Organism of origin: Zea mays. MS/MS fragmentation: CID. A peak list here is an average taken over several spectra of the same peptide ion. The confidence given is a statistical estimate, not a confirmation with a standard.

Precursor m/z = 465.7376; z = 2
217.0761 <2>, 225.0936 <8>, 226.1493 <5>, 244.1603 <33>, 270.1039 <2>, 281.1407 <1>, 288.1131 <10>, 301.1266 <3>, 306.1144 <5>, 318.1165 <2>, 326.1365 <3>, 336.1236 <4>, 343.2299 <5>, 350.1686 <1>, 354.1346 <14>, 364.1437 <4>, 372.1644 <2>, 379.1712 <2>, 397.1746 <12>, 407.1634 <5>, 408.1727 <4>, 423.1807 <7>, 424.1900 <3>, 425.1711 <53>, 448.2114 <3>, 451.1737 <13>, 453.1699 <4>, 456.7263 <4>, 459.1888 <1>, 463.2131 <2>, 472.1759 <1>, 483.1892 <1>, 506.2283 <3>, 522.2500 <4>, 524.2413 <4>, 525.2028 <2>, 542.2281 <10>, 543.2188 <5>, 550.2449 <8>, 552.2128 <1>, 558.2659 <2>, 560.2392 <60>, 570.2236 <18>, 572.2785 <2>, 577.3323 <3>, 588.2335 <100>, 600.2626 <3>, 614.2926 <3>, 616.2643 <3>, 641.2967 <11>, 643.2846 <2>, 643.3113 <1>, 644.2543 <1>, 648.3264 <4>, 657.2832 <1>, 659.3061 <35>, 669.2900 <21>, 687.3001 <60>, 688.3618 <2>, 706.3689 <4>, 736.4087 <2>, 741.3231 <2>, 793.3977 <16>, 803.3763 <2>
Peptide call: HSEAYVPK, 99%
Mods: none; Monoisotopic mass: 929.4607 Da; Share of listed intensity explained: 81%; Bond coverage: 6 of 7; Residues the ladder does not order: P7-K8
Annotated peaks: 217.0761 -> internal SE, 225.0936 -> b2, 226.1493 -> y2-H2O, 244.1603 -> y2, 270.1039 -> internal SEA-H2O, 288.1131 -> internal SEA, 326.1365 -> a3, 336.1236 -> b3-H2O, 343.2299 -> y3, 354.1346 -> b3, 364.1437 -> internal EAY, 397.1746 -> a4, 407.1634 -> b4-H2O, 425.1711 -> b4, 451.1737 -> internal SEAY, 456.7263 -> precursor-H2O 2+, 463.2131 -> internal EAYV, 560.2392 -> a5, 570.2236 -> b5-H2O, 577.3323 -> y5, 588.2335 -> b5, 659.3061 -> a6, 669.2900 -> b6-H2O, 687.3001 -> b6, 688.3618 -> y6-H2O, 706.3689 -> y6, 793.3977 -> y7